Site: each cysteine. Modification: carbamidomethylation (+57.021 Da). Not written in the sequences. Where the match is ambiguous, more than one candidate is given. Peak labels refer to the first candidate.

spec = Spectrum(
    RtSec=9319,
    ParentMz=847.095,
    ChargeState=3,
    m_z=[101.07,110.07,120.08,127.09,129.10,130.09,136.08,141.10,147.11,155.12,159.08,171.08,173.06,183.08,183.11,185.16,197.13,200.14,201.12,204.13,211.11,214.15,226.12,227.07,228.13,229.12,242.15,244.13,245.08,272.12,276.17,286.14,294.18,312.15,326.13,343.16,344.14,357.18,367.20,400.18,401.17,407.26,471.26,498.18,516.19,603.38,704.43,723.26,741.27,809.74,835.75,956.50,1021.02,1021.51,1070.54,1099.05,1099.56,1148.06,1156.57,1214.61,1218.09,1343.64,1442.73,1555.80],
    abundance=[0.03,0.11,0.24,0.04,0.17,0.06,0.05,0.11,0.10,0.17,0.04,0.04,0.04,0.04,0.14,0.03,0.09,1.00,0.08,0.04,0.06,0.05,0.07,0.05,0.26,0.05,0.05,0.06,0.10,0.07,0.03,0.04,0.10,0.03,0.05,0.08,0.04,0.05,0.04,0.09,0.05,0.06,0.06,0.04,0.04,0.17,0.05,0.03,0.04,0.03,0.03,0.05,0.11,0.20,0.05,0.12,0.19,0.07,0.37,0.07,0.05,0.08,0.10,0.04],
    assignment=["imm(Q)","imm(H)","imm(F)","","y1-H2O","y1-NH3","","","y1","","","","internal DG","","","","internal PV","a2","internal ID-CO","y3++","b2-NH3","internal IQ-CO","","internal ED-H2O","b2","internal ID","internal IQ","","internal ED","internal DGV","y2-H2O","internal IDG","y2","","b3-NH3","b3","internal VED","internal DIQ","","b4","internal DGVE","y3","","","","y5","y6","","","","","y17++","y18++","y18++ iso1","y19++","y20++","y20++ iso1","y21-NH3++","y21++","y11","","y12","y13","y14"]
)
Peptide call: NIDGVEDIQLVESNDGHTPVLFK (prob. 0.99)
Modified residues: none
Formula: C111H175N29O39
Share of listed intensity explained: 81%
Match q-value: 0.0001
Protein match: Bm9249 (Bm9249, A0A0H5SI32)
Residues: 242-264
Species: Brugia malayi
Residues whose order the peaks leave open: N1-I2, D7-Q9, S13-H17, P19-V20

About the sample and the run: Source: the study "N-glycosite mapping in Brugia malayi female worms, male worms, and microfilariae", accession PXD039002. The sample was obtained from Brugia malayi. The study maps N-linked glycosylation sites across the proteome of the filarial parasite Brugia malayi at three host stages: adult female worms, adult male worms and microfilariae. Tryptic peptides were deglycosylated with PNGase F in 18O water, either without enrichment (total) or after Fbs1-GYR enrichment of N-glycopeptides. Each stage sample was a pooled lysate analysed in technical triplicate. Experimental condition: material: whole worms; time: adult male; treatment: PNGase F deglycosylation in 18O water; extract: total tryptic peptides (no enrichment). The peptides result from digestion with trypsin. Instrument | Q Exactive.